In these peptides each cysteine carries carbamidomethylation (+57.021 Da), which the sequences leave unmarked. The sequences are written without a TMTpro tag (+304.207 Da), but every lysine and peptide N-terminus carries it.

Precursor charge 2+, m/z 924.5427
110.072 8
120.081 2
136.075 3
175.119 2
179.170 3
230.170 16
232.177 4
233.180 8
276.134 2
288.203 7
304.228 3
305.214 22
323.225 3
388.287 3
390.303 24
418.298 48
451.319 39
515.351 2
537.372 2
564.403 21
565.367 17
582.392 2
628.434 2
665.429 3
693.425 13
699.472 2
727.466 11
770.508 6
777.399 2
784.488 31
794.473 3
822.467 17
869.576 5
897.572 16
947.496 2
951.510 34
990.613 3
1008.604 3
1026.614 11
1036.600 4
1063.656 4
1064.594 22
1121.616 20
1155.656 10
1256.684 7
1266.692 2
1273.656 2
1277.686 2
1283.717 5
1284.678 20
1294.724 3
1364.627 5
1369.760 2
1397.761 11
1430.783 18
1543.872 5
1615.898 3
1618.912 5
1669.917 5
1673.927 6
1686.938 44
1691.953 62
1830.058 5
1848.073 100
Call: IFQEELGYLK
Conf.: very high
Modifications: only the fixed ones
Chemical formula: C75[13C]14H140N14[15N]4O23
Calculated mass: 1847.0690 Da
Error: +1.0 ppm
Cleavages seen: 9 of 9
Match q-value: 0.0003
Source protein: Apolipoprotein B-100 (APOB, A0A9F3QUS3)
Protein's organism: Python bivittatus
Ion assignments:
120.081 → imm(F)
136.075 → imm(Y)
276.134 → int FQ
305.214 → intact tag
390.303 → a1
418.298 → b1
451.319 → y1
537.372 → a2
564.403 → y2
565.367 → b2
665.429 → a3
693.425 → b3
727.466 → y3
784.488 → y4
794.473 → a4
822.467 → b4
897.572 → y5
951.510 → b5
1008.604 → y6-H2O
1026.614 → y6
1036.600 → a6
1064.594 → b6
1121.616 → b7
1155.656 → y7
1256.684 → a8
1283.717 → y8
1284.678 → b8
1369.760 → a9
1397.761 → b9
1430.783 → y9
1848.073 → p

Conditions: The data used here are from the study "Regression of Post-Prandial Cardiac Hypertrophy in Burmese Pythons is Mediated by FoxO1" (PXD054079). Taxon: Python bivittatus. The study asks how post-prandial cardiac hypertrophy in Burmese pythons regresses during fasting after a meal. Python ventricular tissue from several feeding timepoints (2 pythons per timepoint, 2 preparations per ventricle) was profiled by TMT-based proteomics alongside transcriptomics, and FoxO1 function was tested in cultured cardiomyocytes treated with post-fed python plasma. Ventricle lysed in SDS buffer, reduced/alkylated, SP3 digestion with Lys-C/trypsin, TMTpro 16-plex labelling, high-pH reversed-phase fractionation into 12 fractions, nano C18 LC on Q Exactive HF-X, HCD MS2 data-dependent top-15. Sample details: material: heart ventricle tissue; mixed: pooled feeding timepoints (TMT multiplex). The enzyme used for digestion was trypsin. The spectra were recorded on Q Exactive HF-X. Fragment m/z values are singly charged equivalents where a charge could be assigned, and as recorded otherwise.